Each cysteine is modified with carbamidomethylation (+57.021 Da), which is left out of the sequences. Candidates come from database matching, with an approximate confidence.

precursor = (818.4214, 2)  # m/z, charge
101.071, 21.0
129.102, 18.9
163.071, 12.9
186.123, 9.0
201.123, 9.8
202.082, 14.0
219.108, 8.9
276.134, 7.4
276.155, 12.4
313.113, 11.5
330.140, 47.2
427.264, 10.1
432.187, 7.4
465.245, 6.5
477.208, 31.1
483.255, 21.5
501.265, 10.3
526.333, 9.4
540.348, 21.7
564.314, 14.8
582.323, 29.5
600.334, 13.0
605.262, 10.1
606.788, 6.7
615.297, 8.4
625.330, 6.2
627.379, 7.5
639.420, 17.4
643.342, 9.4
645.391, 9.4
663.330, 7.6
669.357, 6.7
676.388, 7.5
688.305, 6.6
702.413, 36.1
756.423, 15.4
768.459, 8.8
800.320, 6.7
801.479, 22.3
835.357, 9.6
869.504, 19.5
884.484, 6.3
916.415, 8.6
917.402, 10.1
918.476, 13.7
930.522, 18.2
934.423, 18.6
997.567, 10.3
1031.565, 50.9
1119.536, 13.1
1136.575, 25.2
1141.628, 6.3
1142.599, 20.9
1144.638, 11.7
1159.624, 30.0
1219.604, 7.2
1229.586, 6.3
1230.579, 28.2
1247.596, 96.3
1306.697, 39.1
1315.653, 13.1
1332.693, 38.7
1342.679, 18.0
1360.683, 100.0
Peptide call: SNQFQTEVGKQLISG
Estimated confidence: confident, 99%
Chemical formula: C70H114N20O25
Observed mass: 1634.828 Da
Stretches of unproven order: S1-N2, S14-G15
Fragment annotation: 101.071 = imm(Q), 163.071 = y2, 186.123 = internal GK, 201.123 = internal IS, 202.082 = b2, 276.134 = internal QF, 276.155 = y3, 313.113 = b3-NH3, 330.140 = b3, 427.264 = internal GKQL, 477.208 = b4, 605.262 = b5, 615.297 = b11-H2O 2+, 627.379 = y6-H2O, 645.391 = y6, 688.305 = b6-H2O, 702.413 = y7, 801.479 = y8, 835.357 = b7, 916.415 = b8-H2O, 917.402 = b8-NH3, 930.522 = y9, 934.423 = b8, 1031.565 = y10, 1119.536 = b10, 1142.599 = y11-NH3, 1159.624 = y11, 1219.604 = a11, 1229.586 = b11-H2O, 1230.579 = b11-NH3, 1247.596 = b11, 1306.697 = y12, 1332.693 = a12, 1342.679 = b12-H2O, 1360.683 = b12

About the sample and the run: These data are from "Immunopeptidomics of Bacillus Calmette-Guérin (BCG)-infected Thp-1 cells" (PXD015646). Sample details: organism: Homo sapiens infected with Mycobacterium bovis BCG; strain: THP-1; material: macrophage-like cells (PMA-differentiated); treatment: infection with BCG-GFP; extract: HLA class I-bound peptides (W6/32 immunoprecipitation); fraction: pooled even HPLC fractions. No protease digestion was performed before the peptides were measured. Spectrometer: Orbitrap Fusion Lumos.